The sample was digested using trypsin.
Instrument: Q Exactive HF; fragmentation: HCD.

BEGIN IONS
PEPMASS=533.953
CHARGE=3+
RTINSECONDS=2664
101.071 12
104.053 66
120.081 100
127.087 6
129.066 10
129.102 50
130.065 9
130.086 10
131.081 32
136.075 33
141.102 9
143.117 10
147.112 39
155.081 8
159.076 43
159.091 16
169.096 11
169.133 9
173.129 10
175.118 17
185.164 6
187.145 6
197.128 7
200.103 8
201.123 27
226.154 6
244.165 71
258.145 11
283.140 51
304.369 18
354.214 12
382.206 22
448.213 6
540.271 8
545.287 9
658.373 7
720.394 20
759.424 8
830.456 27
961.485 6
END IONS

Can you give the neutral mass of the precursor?
The m/z less the proton mass (1.00728), all multiplied by 3, is 1598.837 Da.

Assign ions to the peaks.
y1 +K = 147.112, y2 +P = 244.165, y5 +DSV = 545.287, y6 +L = 658.373, y7 +T = 759.424, y8 +A = 830.456, y9 +M = 961.485, b2 +SA = 159.076, b3 +V = 258.145, b6 +PAN = 540.271, y1-H2O = 129.102, y1-NH3 = 130.086, y2-H2O = 226.154, a2 = 131.081, int(PA-CO) = 141.102, int(PA) = 169.096, int(VP-CO) = 169.133, int(VP) = 197.128, int(PAN) = 283.140, int(VPAN) = 382.206, imm. M = 104.053

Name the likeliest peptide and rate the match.
SAVPANVMATLDSVPK
Posterior probability: 99%

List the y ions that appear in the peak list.
y1, y2, y5, y6, y7, y8 and y9.

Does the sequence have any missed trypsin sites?
The peptide contains none.